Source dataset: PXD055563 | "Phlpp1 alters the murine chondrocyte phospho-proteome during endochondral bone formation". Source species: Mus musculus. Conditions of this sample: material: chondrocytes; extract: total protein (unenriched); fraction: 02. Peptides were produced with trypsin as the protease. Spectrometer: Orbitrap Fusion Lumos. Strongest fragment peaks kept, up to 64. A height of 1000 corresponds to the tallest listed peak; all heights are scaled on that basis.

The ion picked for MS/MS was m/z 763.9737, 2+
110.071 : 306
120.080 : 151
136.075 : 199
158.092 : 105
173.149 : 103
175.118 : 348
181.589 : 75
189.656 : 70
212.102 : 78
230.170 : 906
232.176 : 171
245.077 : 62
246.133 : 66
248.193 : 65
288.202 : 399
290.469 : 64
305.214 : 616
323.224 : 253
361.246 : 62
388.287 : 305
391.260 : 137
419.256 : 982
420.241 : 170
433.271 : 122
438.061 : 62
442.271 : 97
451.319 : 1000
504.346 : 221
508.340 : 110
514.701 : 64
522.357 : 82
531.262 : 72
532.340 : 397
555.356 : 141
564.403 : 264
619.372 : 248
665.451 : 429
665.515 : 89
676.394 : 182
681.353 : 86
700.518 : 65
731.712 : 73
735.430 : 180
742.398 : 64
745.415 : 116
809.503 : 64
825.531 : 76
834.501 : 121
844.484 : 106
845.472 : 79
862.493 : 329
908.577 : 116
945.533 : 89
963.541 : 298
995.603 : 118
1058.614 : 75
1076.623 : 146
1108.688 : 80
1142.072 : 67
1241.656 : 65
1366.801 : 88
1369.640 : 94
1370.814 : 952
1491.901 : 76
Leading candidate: (+304.21)-NISGSVTLK(+304.21)
Confidence in the match: 99%
Chemical formula: C55[13C]14H121N13[15N]4O20
Calculated monoisotopic mass: 1525.9325 Da
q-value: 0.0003
Protein: Protein PALS2 (Pals2, Q9JLB0)
Position in protein: 195-203
Species: Mus musculus
Fragment assignments: y1 = 451.319, y2 = 564.403, y3 = 665.451, y6 = 908.577, y7 = 995.603, y8 = 1108.688, b1 = 419.256, b2 = 532.340, b3 = 619.372, b4 = 676.394, b6 = 862.493, b7 = 963.541, b8 = 1076.623, b5-H2O = 745.415, b6-H2O = 844.484, b6-NH3 = 845.472, b7-H2O = 945.533, b8-H2O = 1058.614, a1 = 391.260, a2 = 504.346, a6 = 834.501, whole tag = 305.214